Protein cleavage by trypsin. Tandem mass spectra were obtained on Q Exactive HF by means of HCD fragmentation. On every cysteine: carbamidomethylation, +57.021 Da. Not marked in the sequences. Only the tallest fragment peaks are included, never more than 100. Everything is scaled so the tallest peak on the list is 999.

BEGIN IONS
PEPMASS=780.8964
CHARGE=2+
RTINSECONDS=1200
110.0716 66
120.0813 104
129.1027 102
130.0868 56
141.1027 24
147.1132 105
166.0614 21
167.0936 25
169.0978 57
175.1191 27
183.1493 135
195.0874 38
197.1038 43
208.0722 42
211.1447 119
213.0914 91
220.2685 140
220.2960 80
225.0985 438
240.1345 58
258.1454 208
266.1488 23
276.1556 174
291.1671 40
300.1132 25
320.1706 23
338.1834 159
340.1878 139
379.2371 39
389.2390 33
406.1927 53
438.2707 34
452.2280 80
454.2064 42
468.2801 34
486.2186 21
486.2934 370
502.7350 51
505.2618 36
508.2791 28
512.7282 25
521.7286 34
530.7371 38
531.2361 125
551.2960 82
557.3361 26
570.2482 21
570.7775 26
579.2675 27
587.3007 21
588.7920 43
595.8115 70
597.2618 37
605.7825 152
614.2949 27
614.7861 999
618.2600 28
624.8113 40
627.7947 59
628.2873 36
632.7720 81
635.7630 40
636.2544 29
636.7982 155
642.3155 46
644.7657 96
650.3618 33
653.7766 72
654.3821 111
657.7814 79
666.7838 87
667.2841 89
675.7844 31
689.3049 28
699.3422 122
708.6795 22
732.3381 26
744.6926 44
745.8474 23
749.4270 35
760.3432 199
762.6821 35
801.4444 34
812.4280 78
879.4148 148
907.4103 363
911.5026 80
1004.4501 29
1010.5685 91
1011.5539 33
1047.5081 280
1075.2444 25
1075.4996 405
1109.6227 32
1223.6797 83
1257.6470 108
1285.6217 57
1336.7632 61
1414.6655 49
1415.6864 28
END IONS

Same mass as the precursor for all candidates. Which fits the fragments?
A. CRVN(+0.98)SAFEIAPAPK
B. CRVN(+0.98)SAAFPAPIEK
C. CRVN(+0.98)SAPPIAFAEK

B. b and y ions matched: 5 for A, 18 for B and 7 for C.

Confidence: 0.98
Identified fragments: 120.0813 imm. F, 129.1027 y1-H2O+, 130.0868 y1-NH3+, 147.1132 y1+, 258.1454 y2-H2O+, 266.1488 PAP internal, 276.1556 y2+, 300.1132 b2-NH3+, 340.1878 PIE internal, 379.2371 PAPI internal, 389.2390 y3+, 454.2064 b8++, 468.2801 y4-H2O+, 486.2934 y4+, 502.7350 b9++, 508.2791 PAPIE internal, 531.2361 b4+, 557.3361 y5+, 618.2600 b5+, 654.3821 y6+, 689.3049 b6+, 760.3432 b7+, 801.4444 y7+, 879.4148 a8+, 907.4103 b8+, 1004.4501 b9+, 1047.5081 a10+, 1075.4996 b10+, 1257.6470 a12+, 1285.6217 b12+, 1414.6655 b13+